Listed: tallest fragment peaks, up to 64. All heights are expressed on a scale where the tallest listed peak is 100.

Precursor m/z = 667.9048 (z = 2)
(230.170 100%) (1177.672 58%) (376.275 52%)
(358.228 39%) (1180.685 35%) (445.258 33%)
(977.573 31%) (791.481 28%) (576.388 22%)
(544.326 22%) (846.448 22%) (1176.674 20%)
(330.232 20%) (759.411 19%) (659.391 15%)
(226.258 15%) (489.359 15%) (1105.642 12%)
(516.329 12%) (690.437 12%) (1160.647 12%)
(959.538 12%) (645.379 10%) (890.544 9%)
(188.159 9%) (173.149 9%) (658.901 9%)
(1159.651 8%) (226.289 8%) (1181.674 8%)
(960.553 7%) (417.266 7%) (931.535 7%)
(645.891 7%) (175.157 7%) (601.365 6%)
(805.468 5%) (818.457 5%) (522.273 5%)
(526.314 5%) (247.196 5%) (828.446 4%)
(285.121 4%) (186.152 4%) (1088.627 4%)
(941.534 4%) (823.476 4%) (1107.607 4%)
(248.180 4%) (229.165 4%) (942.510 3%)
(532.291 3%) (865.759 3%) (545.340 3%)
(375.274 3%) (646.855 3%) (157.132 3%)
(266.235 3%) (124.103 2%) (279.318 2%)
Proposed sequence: (+229.16)-QSVTNSIK(+229.16) - 99%
Modifications: a TMT 6/10/11-plex tag on the N-terminus and a TMT 6/10/11-plex tag on K8
Monoisotopic mass: 1333.7971 Da
Share of listed intensity explained: 65%
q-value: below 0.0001
Protein: Atlastin-2 (ATL2, Q8NHH9)
Residues: 560-567
Organism: Homo sapiens
Assigned peaks:
(230.170 100%)[tag ion] (1177.672 58%)[?] (376.275 52%)[y(1)]
(358.228 39%)[b(1)] (1180.685 35%)[?] (445.258 33%)[b(2)]
(977.573 31%)[y(7)] (791.481 28%)[y(5)] (576.388 22%)[y(3)]
(544.326 22%)[b(3)] (846.448 22%)[b(6)] (1176.674 20%)[?]
(330.232 20%)[a(1)] (759.411 19%)[b(5)] (659.391 15%)[p-NH3++]
(226.258 15%)[?] (489.359 15%)[y(2)] (1105.642 12%)[?]
(516.329 12%)[a(3)] (690.437 12%)[y(4)] (1160.647 12%)[?]
(959.538 12%)[b(7)] (645.379 10%)[b(4)] (890.544 9%)[y(6)]
(188.159 9%)[?] (173.149 9%)[?] (658.901 9%)[p-H2O++]
(1159.651 8%)[?] (226.289 8%)[?] (1181.674 8%)[?]
(960.553 7%)[y(7)-NH3] (417.266 7%)[a(2)] (931.535 7%)[a(7)]
(645.891 7%)[?] (175.157 7%)[?] (601.365 6%)[?]
(805.468 5%)[?] (818.457 5%)[a(6)] (522.273 5%)[?]
(526.314 5%)[b(3)-H2O] (247.196 5%)[?] (828.446 4%)[b(6)-H2O]
(285.121 4%)[?] (186.152 4%)[?] (1088.627 4%)[?]
(941.534 4%)[b(7)-H2O] (823.476 4%)[?] (1107.607 4%)[?]
(248.180 4%)[?] (229.165 4%)[?] (942.510 3%)[b(7)-NH3]
(532.291 3%)[?] (865.759 3%)[?] (545.340 3%)[?]
(375.274 3%)[?] (646.855 3%)[?] (157.132 3%)[?]
(266.235 3%)[?] (124.103 2%)[?] (279.318 2%)[?]

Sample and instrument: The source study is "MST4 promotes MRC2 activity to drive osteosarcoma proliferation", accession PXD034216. In terms of species, the sample is from Homo sapiens. Digestion was done with trypsin. Fragmentation by HCD; spectra measured on Orbitrap Fusion.